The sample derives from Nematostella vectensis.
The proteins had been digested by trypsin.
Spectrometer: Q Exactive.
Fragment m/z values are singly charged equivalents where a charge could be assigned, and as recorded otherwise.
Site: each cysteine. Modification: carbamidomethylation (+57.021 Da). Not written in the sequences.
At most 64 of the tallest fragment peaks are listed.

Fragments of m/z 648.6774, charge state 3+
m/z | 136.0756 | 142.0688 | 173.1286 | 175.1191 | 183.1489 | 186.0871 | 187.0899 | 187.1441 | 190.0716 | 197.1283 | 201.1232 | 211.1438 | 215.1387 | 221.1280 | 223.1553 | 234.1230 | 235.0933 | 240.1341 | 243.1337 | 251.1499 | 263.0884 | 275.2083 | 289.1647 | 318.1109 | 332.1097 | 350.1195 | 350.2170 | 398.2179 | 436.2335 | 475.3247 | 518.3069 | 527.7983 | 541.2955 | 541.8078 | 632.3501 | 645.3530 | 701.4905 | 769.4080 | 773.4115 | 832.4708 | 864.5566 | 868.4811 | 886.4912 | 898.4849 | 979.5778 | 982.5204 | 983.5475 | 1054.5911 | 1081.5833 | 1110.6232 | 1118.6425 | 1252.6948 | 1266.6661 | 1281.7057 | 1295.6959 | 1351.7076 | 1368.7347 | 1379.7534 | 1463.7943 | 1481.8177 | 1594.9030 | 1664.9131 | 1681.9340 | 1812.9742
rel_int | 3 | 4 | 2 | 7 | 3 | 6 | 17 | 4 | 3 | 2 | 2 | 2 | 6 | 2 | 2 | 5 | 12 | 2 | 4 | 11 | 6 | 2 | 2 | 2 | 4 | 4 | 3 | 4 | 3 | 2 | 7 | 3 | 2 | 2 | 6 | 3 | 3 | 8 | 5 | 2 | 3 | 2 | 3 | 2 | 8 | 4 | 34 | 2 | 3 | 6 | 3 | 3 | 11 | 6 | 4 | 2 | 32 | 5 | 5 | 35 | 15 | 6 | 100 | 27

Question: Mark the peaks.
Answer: [(175.1191, "y1 +R"), (1118.6425, "y9"), (1281.7057, "y10 +Y"), (1368.7347, "y11 +S"), (1481.8177, "y12 +L"), (1594.9030, "y13 +L"), (1681.9340, "y14 +S"), (1812.9742, "y15 +M"), (263.0884, "b2 +MM"), (350.1195, "b3 +S"), (632.3501, "y10-H2O++"), (1351.7076, "y11-NH3"), (1664.9131, "y14-NH3"), (832.4708, "y14-H2O++"), (898.4849, "y15-NH3++"), (332.1097, "b3-H2O"), (235.0933, "a2"), (173.1286, "internal SL-CO"), (201.1232, "internal SL"), (136.0756, "immonium Y")]

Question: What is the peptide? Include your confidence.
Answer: MMSLLSYVNREFGKLR (secure, 99%)

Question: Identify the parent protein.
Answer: Uncharacterized protein (NEMVEDRAFT_v1g224212, A7T9L7), residues 134 to 149 (other genes whose proteins hold it: 1).

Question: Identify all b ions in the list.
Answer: b2 and b3.